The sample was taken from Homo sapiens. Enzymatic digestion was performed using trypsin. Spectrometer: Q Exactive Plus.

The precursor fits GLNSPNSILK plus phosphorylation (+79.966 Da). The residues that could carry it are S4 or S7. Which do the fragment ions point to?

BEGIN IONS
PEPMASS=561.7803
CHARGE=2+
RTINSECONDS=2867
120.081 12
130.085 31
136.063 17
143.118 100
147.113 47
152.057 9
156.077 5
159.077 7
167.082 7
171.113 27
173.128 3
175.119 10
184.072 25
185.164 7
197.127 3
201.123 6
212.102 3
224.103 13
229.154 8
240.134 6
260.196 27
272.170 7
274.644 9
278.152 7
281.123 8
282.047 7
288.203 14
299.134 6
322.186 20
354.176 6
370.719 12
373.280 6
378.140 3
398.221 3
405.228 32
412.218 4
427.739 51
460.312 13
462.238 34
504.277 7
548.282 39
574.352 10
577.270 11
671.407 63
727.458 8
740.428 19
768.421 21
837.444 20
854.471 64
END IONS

ion(s): y4 at 460.312, y5 at 574.352 and y6 at 671.407 | fits: S4 | does not fit: S7. The site turns out to be S4: GLNS(ph)PNSILK.

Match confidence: 99%
Explained peaks:
- 143.118: a2
- 854.471: y8-H3PO4
- 671.407: y6
- 427.739: y8-H3PO4++
- 147.113: y1
- 130.085: y1-NH3
- 260.196: y2
- 171.113: b2
- 740.428: y7-H3PO4
- 460.312: y4
- 370.719: y7-H3PO4++
- 574.352: y5
- 281.123: internal PNS-H2O
- 282.047: internal NS(ph)
- 354.176: b4-H3PO4
- 201.123: internal SI
- 373.280: y3
- 299.134: internal PNS
- 412.218: internal PNSI
- 173.128: internal SI-CO
- 212.102: internal PN